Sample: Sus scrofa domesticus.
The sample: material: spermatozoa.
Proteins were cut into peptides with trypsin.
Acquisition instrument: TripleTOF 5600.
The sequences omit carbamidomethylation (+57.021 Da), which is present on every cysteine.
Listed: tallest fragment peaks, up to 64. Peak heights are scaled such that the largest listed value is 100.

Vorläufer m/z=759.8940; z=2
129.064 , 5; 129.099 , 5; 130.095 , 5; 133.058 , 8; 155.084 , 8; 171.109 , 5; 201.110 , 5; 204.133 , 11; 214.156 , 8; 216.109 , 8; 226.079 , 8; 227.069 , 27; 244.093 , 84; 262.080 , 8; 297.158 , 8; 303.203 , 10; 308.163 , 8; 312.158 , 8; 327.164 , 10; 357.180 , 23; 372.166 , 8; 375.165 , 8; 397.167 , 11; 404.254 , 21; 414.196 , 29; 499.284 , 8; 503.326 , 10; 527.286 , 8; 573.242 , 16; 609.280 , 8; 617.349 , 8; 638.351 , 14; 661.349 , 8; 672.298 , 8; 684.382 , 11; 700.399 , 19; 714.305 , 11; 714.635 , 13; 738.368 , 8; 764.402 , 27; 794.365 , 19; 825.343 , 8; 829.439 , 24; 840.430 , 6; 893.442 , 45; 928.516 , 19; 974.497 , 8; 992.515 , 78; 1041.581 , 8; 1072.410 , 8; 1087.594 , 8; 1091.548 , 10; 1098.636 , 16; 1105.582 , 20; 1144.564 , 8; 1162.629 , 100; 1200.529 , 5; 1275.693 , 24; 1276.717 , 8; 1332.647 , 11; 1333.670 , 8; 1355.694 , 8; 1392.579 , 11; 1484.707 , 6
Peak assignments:
y2	204.133
y3	303.203
y4	404.254
y5	503.326
y7	764.402
y8	893.442
y9	992.515
y10	1105.582
y11	1162.629
y12	1275.693
y12 2+	638.351
b2	244.093
b3	357.180
b4	414.196
b5	527.286
y7-CH4SO	700.399
y8-CH4SO	829.439
y9-CH4SO	928.516
y9-H2O	974.497
y10-H2O	1087.594
b2-H2O	226.079
b2-NH3	227.069
b4-NH3	397.167
b7-NH3	738.368
Best hit: DQIGLVENM(ox)VTVGK
Match confidence: 0.99
Mods: oxidation on M9
Formula: C64H111N17O23S
Calculated mass: 1517.7759 Da
Mass error: -1.6 ppm
Intensity explained: 65%
Protein: Adenosine 5'-monophosphoramidase HINT3 (HINT3, A0A8D0JUM2)
Precursor neutral mass: 1517.773 Da
Order not fixed by the main ion series: D1-Q2, N8-M9, G13-K14